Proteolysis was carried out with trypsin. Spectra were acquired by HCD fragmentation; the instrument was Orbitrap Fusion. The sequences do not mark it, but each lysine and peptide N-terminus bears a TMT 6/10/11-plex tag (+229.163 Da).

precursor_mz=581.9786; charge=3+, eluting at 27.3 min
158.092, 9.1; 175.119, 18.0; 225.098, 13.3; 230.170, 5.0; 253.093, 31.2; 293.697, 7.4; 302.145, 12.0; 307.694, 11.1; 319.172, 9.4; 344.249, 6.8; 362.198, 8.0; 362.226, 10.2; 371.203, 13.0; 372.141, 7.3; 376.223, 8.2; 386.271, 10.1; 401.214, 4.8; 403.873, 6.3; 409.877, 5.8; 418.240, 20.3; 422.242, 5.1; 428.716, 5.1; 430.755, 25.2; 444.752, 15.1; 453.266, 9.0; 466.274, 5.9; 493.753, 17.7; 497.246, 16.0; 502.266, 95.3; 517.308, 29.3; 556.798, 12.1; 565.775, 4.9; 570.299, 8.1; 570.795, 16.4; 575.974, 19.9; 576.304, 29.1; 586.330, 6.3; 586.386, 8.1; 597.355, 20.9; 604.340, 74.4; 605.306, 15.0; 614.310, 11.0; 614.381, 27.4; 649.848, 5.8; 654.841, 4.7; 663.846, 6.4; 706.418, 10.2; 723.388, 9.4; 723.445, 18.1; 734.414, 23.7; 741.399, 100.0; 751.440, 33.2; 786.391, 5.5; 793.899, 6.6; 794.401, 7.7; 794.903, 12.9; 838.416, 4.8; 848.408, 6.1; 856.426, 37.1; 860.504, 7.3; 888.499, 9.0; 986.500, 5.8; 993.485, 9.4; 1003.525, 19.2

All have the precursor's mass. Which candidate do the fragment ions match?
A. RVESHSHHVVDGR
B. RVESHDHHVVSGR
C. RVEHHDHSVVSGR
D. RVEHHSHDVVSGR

Selected: C, RVEHHDHSVVSGR. Matching b and y ions: 6 for A, 10 for B, 24 for C and 19 for D.

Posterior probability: 99%
Matched peaks:
| m/z | ion |
|---|---|
| 175.119 | y1+ |
| 319.172 | y3+ |
| 418.240 | y4+ |
| 517.308 | y5+ |
| 604.340 | y6+ |
| 741.399 | y7+ |
| 371.203 | y7++ |
| 856.426 | y8+ |
| 428.716 | y8++ |
| 993.485 | y9+ |
| 497.246 | y9++ |
| 565.775 | y10++ |
| 386.271 | b1+ |
| 614.381 | b3+ |
| 307.694 | b3++ |
| 751.440 | b4+ |
| 376.223 | b4++ |
| 888.499 | b5+ |
| 444.752 | b5++ |
| 1003.525 | b6+ |
| 502.266 | b6++ |
| 570.795 | b7++ |
| 614.310 | b8++ |
| 663.846 | b9++ |
| 158.092 | y1-NH3+ |
| 302.145 | y3-NH3+ |
| 401.214 | y4-NH3+ |
| 586.330 | y6-H2O+ |
| 723.388 | y7-H2O+ |
| 362.198 | y7-H2O++ |
| 838.416 | y8-H2O+ |
| 597.355 | b3-NH3+ |
| 734.414 | b4-NH3+ |
| 986.500 | b6-NH3+ |
| 493.753 | b6-NH3++ |
| 605.306 | b8-H2O++ |
| 654.841 | b9-H2O++ |
| 586.386 | a3+ |
| 723.445 | a4+ |
| 860.504 | a5+ |
| 575.974 | p-H2O+++ |
| 576.304 | p-NH3+++ |
| 225.098 | internal HS |
| 253.093 | internal HD |
| 230.170 | whole tag |